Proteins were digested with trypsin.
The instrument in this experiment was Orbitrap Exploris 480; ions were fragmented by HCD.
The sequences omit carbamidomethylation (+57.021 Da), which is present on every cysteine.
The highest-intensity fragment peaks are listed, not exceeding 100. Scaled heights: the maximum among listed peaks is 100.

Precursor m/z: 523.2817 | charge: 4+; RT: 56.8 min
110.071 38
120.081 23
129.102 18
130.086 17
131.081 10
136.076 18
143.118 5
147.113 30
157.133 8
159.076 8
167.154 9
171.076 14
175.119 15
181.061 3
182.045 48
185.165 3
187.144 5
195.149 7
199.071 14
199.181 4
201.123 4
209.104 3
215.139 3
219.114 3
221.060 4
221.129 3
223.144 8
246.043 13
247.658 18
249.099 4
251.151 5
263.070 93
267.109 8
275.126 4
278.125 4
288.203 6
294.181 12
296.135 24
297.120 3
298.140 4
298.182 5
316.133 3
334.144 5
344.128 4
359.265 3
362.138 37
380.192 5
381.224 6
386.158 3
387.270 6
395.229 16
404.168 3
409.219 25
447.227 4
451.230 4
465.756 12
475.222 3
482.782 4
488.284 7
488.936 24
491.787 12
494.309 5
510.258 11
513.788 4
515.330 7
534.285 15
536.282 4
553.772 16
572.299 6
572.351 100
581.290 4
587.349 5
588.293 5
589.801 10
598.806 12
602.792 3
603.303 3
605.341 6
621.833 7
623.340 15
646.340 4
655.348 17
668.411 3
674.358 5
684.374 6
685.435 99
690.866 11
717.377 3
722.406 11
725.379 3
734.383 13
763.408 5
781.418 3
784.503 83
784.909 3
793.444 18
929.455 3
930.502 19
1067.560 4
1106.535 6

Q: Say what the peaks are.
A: 110.071: H immonium | 147.113: y1 | 409.219: b4 | 296.135: b3 | 120.081: F immonium | 930.502: y8 | 129.102: y1-H2O | 793.444: y7 | 130.086: y1-NH3 | 655.348: y11++ | 395.229: y3 | 534.285: y9++ | 734.383: b14++ | 294.181: y2 | 465.756: y8++ | 598.806: y10++ | 690.866: y12++ | 510.258: y4 | 722.406: y6 | 131.081: a2 | 589.801: y10-H2O++ | 159.076: b2 | 605.341: b6-H2O | 381.224: a4 | 763.408: b8-H2O | 380.192: int. IEH | 1067.560: y9 | 451.230: int. AIEH | 278.125: b3-H2O | 646.340: y11-H2O++ | 386.158: int. EHH-H2O | 404.168: int. EHH | 781.418: b8 | 725.379: b14-H2O++ | 784.909: y14++

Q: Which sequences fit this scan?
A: GTHLITSAIEHHAVLDTFK
ID confidence: near certain
Likely interfering peptide: DM[Oxidation]VIGQVLR/2 at m/z 523.79, with 175.119: y1 | 263.070: b2 | 288.203: y2 | 362.138: b3 | 387.270: y3 | 475.222: b4 | 515.330: y4 | 572.351: y5 | 685.435: y6 | 784.503: y7